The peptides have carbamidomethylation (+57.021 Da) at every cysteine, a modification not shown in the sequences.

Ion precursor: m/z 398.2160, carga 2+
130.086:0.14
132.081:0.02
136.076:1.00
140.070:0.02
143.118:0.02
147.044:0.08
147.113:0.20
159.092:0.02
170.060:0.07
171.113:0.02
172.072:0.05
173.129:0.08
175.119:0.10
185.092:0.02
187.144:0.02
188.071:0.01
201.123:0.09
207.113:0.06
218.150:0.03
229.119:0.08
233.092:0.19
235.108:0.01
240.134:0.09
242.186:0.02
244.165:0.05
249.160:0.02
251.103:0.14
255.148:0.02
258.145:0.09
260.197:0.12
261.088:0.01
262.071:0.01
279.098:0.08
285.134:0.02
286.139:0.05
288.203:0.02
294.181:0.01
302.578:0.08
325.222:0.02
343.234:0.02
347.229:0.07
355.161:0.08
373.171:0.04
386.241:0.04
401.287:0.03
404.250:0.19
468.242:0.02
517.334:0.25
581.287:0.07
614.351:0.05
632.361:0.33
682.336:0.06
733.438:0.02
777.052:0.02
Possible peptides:
1) YDLGSLK [high, 99%]
Mods: none
Monoisotopic mass: 794.4174 Da
Protein match: 4-coumarate--CoA ligase-like 9 (KK1_008736, A0A151TR97)
Protein positions: 144-150
Organism: Cajanus cajan
Stretches of unproven order: none
Fragment matches: 147.113 (y1) | 260.197 (y2) | 347.229 (y3) | 404.250 (y4) | 517.334 (y5) | 632.361 (y6) | 279.098 (b2) | 130.086 (y1-17) | 242.186 (y2-18) | 386.241 (y4-18) | 614.351 (y6-18) | 261.088 (b2-18) | 251.103 (a2) | 143.118 (internal LG-28) | 171.113 (internal LG) | 173.129 (internal SL-28) | 201.123 (internal SL) | 229.119 (internal DL) | 240.134 (internal LGS-18) | 258.145 (internal LGS) | 286.139 (internal DLG) | 373.171 (internal DLGS) | 136.076 (Y immonium)

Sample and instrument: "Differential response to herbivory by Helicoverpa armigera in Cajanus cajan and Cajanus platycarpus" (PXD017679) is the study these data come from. This one is from Cajanus cajan. Proteins were digested with trypsin. The spectra were recorded on Q Exactive HF.